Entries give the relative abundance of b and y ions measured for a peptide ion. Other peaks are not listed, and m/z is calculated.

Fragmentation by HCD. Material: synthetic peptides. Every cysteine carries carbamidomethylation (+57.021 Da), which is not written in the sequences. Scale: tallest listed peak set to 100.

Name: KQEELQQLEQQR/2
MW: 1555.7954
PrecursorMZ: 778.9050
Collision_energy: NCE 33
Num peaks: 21
175.119 38 y1
257.161 13 b2
303.178 9 y2
386.203 15 b3
431.236 27 y3
465.244 4 y7²⁺
515.246 7 b4
560.279 21 y4
628.330 11 b5
673.363 47 y5
714.857 4 y11²⁺
756.389 10 b6
801.421 47 y6
884.447 6 b7
929.480 57 y7
997.531 7 b8
1042.564 49 y8
1126.574 4 b9
1171.607 43 y9
1300.649 100 y10
1428.708 47 y11

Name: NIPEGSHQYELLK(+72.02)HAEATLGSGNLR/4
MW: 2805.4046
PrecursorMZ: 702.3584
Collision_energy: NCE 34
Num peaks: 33
175.119 22 y1
228.134 48 b2
288.203 6 y2
325.187 3 b3
358.706 2 y7²⁺
402.246 3 y3
409.214 4 y12³⁺
459.267 17 y4
546.299 21 y5
603.321 99 y6
613.318 31 y12²⁺
713.376 15 y13²⁺
716.405 26 y7
737.050 6 y19³⁺
766.061 2 y20³⁺
769.918 6 y14²⁺
783.389 4 b21³⁺
785.068 7 y21³⁺
817.453 43 y8
826.460 11 y15²⁺
828.082 7 y22³⁺
860.433 100 y23³⁺
888.490 52 y9
890.981 7 y16²⁺
972.513 15 y17²⁺
1017.532 64 y10
1036.542 9 y18²⁺
1088.569 77 y11
1105.072 12 y19²⁺
1177.098 8 y21²⁺
1225.628 43 y12
1241.620 3 y22²⁺
1425.745 8 y13

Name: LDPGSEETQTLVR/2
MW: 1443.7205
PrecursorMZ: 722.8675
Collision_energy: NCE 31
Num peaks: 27
175.119 11 y1
229.118 7 b2
274.187 5 y2
359.216 1 y6²⁺
383.193 1 b4
387.271 4 y3
423.738 1 y7²⁺
470.225 1 b5
488.319 7 y4
531.775 1 y9²⁺
560.286 1 y10²⁺
599.267 1 b6
608.812 100 y11²⁺
616.378 6 y5
666.326 3 y12²⁺
717.425 16 y6
728.310 1 b7
829.357 1 b8
846.468 16 y7
957.416 1 b9
975.511 9 y8
1058.464 1 b10
1062.543 13 y9
1119.564 19 y10
1171.548 1 b11
1216.617 10 y11
1331.644 1 y12